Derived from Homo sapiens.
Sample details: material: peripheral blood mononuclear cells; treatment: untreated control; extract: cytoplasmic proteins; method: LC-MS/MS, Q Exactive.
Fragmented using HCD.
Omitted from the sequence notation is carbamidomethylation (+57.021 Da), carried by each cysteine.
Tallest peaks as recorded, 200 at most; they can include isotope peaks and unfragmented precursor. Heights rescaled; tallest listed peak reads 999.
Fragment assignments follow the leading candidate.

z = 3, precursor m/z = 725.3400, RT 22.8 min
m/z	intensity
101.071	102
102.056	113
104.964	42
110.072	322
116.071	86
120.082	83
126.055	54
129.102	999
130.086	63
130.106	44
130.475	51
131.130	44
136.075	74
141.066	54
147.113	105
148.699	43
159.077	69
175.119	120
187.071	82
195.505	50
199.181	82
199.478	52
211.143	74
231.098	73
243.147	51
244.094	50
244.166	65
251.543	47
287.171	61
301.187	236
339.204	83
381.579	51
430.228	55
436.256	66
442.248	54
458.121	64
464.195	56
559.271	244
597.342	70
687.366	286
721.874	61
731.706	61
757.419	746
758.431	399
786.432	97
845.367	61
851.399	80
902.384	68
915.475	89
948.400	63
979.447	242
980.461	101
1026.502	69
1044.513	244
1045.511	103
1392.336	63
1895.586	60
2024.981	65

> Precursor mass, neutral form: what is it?
Using (m/z − 1.00728) × 3, the mass is 2172.998 Da.

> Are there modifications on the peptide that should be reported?
No, there is none to report.

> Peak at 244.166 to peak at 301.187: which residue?
The gap equals 57.021 and corresponds to glycine (G), which has a residue mass of 57.021.

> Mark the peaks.
102.056 [imm E]; 129.102 [y1-18]; 130.086 [y1-17]; 130.106 [y1-18+i]; 147.113 [y1]; 159.077 [a2]; 187.071 [b2]; 244.166 [y2]; 301.187 [y3]; 430.228 [y4]; 559.271 [y5]; 687.366 [y6]; 786.432 [y7]; 902.384 [b8]; 915.475 [y8]; 1026.502 [y9-18]; 1044.513 [y9]; 1045.511 [y9+i]

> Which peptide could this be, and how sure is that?
ADTENKENEVEEVKEEGPK - 0.99

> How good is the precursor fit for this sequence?
The m/z should be 725.3414 in theory, so the error is -1.9 ppm.

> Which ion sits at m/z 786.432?
Peak at m/z 786.432, assigned y7: the last 7 residues (VKEEGPK), charge 1+.